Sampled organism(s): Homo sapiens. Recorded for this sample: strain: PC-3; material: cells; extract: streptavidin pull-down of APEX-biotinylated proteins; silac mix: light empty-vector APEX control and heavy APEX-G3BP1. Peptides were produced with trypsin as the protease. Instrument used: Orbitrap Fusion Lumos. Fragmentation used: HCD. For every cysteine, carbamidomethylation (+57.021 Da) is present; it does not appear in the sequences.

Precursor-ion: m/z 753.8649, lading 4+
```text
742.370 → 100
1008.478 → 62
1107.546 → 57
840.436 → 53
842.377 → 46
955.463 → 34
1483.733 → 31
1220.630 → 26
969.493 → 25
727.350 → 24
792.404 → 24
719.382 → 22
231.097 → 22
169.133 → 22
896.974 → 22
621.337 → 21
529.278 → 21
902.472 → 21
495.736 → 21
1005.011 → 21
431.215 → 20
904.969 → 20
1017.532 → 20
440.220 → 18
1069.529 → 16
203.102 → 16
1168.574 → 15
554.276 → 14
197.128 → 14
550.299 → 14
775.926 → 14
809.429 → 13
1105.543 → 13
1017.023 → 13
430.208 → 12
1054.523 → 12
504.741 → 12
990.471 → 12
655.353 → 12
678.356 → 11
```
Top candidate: TELEETTAEAEEEIQALTAHRDEIQR [0.90]
Elemental formula: C124H202N36O51; Calculated mass: 3011.4320 Da; Matched intensity: 23%; Backbone bonds with an ion: 9 of 25; Protein: Citron Rho-interacting kinase (CIT, O14578); Position in protein: 909-934; Protein's organism: Homo sapiens; Residues whose order the peaks leave open: T1-E2, L3-A8, A16-R26
Fragment ions: 203.102 a2, 231.097 b2, 655.353 y11^2, 719.382 y12^2, 775.926 y13^2, 840.436 y14^2, 904.969 y15^2, 969.493 y16^2, 1005.011 y17^2, 1069.529 y18^2